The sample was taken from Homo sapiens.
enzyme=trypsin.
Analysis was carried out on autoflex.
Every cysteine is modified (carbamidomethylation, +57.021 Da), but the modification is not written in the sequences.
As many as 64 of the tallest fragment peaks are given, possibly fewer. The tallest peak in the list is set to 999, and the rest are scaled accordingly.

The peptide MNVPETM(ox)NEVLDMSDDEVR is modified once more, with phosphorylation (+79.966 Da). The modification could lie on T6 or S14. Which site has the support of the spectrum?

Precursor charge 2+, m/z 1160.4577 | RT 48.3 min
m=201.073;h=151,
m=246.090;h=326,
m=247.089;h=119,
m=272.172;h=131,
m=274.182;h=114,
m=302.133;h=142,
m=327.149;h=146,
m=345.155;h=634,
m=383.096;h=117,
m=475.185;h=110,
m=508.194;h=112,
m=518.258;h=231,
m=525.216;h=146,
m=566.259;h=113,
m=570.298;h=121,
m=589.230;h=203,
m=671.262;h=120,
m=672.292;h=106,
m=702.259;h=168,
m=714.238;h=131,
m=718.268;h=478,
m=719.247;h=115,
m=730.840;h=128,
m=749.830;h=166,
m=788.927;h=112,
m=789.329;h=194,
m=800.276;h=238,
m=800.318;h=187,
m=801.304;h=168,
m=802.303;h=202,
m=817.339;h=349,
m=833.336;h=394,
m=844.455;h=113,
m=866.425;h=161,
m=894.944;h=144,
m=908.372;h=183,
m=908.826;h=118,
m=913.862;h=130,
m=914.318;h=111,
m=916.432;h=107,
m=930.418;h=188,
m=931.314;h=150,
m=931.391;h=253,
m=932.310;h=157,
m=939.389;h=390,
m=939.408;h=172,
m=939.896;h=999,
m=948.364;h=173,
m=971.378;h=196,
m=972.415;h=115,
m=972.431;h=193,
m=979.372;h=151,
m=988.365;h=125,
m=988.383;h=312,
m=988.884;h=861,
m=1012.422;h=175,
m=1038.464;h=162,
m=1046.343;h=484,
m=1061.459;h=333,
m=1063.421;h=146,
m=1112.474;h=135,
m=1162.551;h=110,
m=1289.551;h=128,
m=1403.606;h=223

The site that agrees with y6 at 800.276, y7 at 931.314 and y8 at 1046.343 is S14 and not T6. The modification sits at S14, so the peptide is MNVPETM(ox)NEVLDMS(ph)DDEVR.

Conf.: 0.99
Marked peaks: 246.090 is b2 | 274.182 is y2 | 327.149 is b3-H2O | 345.155 is b3 | 475.185 is int(PETM(ox)) | 518.258 is y4 | 672.292 is b6 | 718.268 is int(PETM(ox)NE) | 800.276 is y6 | 801.304 is b7-H2O | 802.303 is b7-NH3 | 833.336 is y7-H3PO4 | 931.314 is y7 | 932.310 is y7 isotope | 939.389 is y16-H3PO4²⁺ | 948.364 is y8-H3PO4 | 979.372 is y16-H2O²⁺ | 988.383 is y16²⁺ | 1046.343 is y8 | 1061.459 is y9-H3PO4 | 1289.551 is y11-H3PO4 | 1403.606 is y12-H3PO4